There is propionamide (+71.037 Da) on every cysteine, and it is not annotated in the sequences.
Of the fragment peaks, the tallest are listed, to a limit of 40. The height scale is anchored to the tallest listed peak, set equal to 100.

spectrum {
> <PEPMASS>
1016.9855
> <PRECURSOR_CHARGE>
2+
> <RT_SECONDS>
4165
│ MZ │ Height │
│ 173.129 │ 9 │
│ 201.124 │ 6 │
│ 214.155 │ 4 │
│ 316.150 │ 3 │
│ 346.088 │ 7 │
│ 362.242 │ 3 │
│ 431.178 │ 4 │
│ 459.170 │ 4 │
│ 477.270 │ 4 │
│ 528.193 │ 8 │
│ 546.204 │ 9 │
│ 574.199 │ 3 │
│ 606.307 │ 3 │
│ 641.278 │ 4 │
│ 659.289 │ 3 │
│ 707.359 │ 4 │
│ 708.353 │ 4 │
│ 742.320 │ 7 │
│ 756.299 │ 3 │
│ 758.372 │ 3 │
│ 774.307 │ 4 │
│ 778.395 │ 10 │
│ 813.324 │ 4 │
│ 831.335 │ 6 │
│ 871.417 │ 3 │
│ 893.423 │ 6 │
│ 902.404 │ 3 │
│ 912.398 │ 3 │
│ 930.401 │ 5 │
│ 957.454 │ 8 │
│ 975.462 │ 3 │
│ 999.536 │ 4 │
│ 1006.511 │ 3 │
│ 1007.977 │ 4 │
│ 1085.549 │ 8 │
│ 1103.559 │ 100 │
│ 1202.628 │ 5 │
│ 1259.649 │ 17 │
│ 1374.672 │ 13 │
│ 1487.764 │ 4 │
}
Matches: {"SLDDDLDGVPLDATEDSKK": "99%"}
Modified residues: none
Molecular formula: C84H137N21O37
Calculated monoisotopic mass: 2031.9484 Da
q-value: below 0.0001
Organism: Homo sapiens
Order taken from the database: S1-L2, S17-K19
Peak identities: 362.242 = y3+, 477.270 = y4+, 606.307 = y5+, 707.359 = y6+, 778.395 = y7+, 893.423 = y8+, 1006.511 = y9+, 1103.559 = y10+, 1202.628 = y11+, 1259.649 = y12+, 1374.672 = y13+, 1487.764 = y14+, 201.124 = b2+, 316.150 = b3+, 431.178 = b4+, 546.204 = b5+, 659.289 = b6+, 774.307 = b7+, 831.335 = b8+, 930.401 = b9+, 1085.549 = y10-H2O+, 528.193 = b5-H2O+, 641.278 = b6-H2O+, 756.299 = b7-H2O+, 813.324 = b8-H2O+, 912.398 = b9-H2O+, 173.129 = a2+, 1007.977 = precursor-H2O++, 346.088 = int. DDD, 459.170 = int. LDDD

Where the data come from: Taxon: Homo sapiens. The proteins were cleaved with trypsin. For these measurements the instrument was Q Exactive HF and fragmentation was done by HCD.